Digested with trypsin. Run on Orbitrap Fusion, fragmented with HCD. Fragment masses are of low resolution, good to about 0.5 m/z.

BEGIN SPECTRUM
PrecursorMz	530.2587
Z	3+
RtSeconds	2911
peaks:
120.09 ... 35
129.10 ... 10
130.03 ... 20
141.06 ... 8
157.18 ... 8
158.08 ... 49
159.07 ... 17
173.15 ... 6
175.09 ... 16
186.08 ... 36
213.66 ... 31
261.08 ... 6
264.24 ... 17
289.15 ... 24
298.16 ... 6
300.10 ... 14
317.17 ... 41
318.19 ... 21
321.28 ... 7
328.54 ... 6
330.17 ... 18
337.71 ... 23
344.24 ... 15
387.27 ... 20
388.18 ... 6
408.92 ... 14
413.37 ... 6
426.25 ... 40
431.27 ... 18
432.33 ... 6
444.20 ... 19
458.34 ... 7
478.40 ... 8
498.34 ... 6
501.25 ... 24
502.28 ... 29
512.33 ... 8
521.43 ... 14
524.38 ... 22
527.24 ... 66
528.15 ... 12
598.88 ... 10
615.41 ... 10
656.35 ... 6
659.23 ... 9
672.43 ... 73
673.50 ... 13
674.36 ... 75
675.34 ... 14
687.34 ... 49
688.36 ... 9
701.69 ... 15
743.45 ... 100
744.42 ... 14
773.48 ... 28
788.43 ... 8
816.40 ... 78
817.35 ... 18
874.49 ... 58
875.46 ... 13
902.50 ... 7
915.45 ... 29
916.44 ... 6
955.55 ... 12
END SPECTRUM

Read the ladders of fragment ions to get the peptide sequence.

Precursor (3+) at m/z 530.2587: neutral mass 1587.754 Da.

y fragments, read from the C-terminus, starting with one water and one proton (19.018):
y1 175.09: +156.07 = R
y? 289.15: +114.06 = maybe N, or G + G
y? 426.25: +137.10 = H
y? 527.24: +100.99 = T
y? 674.36: +147.12 = F
y? 773.48: +99.12 = V
y? 902.50: +129.02 = E
Between the last y ion and the whole peptide (MH+): 686.26 = a gap, not read here

b series, N-terminal end first, starting from the mass of a proton (1.007):
b? 444.20: +443.19 = a gap, not read here
b? 501.25: +57.05 = G
b? 687.34: +186.09 = W
b? 816.40: +129.06 = E
b? 915.45: +99.05 = V

Sequence with mass gaps: {443.19}GWEVFTH{114.06}R.

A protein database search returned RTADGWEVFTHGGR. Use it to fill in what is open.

RTAD accounts for the 443.19 gap (calc. 443.213).
GG accounts for the 114.06 gap (calc. 114.043).
Calculated mass 1587.754 Da; observed 1587.754 Da.

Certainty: 99%
Identified fragments:
175.09 y1
289.15 y3
426.25 y4
213.66 y4++
527.24 y5
264.24 y5++
674.36 y6
337.71 y6++
773.48 y7
387.27 y7++
902.50 y8
478.40 y13+++
444.20 b4
501.25 b5
687.34 b6
344.24 b6++
816.40 b7
408.92 b7++
915.45 b8
458.34 b8++
158.08 y1-NH3
656.35 y6-H2O
129.10 a1
788.43 a7
524.38 p-H2O+++
120.09 imm. F
159.07 imm. W
528.15 y5 isotope
675.34 y6 isotope
688.36 b6 isotope
817.35 b7 isotope
916.44 b8 isotope